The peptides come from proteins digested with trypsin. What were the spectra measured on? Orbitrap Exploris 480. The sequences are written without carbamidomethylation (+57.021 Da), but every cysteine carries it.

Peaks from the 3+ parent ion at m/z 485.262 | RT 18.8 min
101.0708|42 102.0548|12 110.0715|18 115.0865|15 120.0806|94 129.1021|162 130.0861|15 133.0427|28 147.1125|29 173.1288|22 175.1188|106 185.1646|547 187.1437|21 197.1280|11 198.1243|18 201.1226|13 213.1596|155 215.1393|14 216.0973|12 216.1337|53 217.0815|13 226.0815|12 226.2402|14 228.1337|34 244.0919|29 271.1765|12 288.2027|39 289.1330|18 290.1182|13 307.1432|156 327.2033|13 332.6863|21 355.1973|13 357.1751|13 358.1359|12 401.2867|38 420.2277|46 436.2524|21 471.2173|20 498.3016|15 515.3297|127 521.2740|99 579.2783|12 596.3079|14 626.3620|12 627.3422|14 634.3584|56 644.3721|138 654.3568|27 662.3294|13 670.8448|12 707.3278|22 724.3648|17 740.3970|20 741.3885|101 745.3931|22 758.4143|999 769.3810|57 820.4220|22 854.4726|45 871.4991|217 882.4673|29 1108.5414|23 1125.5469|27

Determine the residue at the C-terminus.
That is lysine (K).

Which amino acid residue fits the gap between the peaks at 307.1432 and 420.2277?
Between the peaks lies a gap of 113.0845, matching leucine or isoleucine (L/I), for which the residue mass is 113.0841.

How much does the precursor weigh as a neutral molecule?
With 1.00728 as the proton mass, (m/z − 1.00728) × 3 = 1452.764 Da.

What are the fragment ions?
  147.1125 y1+
  307.1432 y2+
  420.2277 y3+
  521.2740 y4+
  634.3584 y5+
  1125.5469 y9+
  670.8448 y11++
  201.1226 b2+
  820.4220 b7+
  129.1021 y1-H2O+
  130.0861 y1-NH3+
  289.1330 y2-H2O+
  290.1182 y2-NH3+
  745.3931 y6-NH3+
  1108.5414 y9-NH3+
  662.3294 y11-NH3++
  173.1288 a2+
  101.0708 immonium Q
  102.0548 immonium E
  120.0806 immonium F
  133.0427 immonium C(cam)

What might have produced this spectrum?
ISKSEFQITICK
Certainty: 99%

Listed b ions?
b2 and b7.